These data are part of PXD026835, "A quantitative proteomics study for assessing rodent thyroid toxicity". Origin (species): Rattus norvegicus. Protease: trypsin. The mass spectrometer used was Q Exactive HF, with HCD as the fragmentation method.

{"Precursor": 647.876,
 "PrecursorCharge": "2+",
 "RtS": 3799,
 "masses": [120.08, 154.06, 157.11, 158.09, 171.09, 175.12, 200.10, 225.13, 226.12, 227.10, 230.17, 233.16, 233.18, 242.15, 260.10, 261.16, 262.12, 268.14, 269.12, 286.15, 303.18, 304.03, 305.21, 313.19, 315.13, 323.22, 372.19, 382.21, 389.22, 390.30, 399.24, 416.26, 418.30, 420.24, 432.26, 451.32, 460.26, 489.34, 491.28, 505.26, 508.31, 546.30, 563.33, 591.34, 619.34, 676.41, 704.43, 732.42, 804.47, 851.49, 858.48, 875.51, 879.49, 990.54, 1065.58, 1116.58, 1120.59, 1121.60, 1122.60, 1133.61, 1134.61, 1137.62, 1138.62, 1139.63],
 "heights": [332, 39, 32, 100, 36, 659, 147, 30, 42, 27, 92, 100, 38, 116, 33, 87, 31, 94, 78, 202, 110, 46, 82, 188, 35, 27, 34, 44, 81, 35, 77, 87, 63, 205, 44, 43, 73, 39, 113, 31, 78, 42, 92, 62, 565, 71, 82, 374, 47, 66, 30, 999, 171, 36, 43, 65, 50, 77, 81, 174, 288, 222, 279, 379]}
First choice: (+304.21)-DAQLFIQR, confident
Calculated monoisotopic mass: 1293.7366 Da; Matched intensity: 66%; Bond coverage: 7 of 7; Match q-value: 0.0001; Order not fixed by the main ion series: none
Marked peaks:
175.12 y1+
303.18 y2+
416.26 y3+
563.33 y4+
676.41 y5+
804.47 y6+
875.51 y7+
420.24 b1+
491.28 b2+
619.34 b3+
732.42 b4+
879.49 b5+
157.11 y1-H2O+
158.09 y1-NH3+
286.15 y2-NH3+
399.24 y3-NH3+
546.30 y4-NH3+
858.48 y7-NH3+
591.34 a3+
704.43 a4+
851.49 a5+
200.10 internal AQ
233.16 internal LF-CO
242.15 internal QL
261.16 internal LF
313.19 internal AQL
389.22 internal QLF
460.26 internal AQLF
120.08 imm. F
305.21 tag ion